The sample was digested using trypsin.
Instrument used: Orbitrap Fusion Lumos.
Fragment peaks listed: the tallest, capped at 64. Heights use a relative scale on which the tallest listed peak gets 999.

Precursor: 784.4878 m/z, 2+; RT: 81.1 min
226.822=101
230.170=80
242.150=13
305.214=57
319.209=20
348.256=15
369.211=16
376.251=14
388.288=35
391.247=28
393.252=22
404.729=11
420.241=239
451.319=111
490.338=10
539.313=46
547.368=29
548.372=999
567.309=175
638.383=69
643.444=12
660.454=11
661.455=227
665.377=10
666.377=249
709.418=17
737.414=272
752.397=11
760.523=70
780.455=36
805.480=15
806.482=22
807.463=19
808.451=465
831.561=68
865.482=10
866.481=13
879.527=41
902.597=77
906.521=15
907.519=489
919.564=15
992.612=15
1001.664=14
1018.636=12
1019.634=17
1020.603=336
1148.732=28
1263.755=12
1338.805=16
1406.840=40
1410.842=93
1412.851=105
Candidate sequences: {"(+304.21)-DFVAAVLPK(+304.21)": 0.99}
Formula: C62[13C]14H124N12[15N]4O18
Precursor error: -1.3 ppm
Explained intensity: 83%
Observed mass: 1566.961 Da
Order not shown by the fragments: none
Fragment matches:
| m/z | ion |
|---|---|
| 242.150 | internal-VAA |
| 305.214 | tag ion |
| 420.241 | b1 |
| 451.319 | y1 |
| 539.313 | a2 |
| 548.372 | y2 |
| 567.309 | b2 |
| 638.383 | a3 |
| 643.444 | y3-H2O |
| 661.455 | y3 |
| 666.377 | b3 |
| 709.418 | a4 |
| 737.414 | b4 |
| 760.523 | y4 |
| 780.455 | a5 |
| 808.451 | b5 |
| 831.561 | y5 |
| 879.527 | a6 |
| 902.597 | y6 |
| 907.519 | b6 |
| 992.612 | a7 |
| 1001.664 | y7 |
| 1020.603 | b7 |
| 1148.732 | y8 |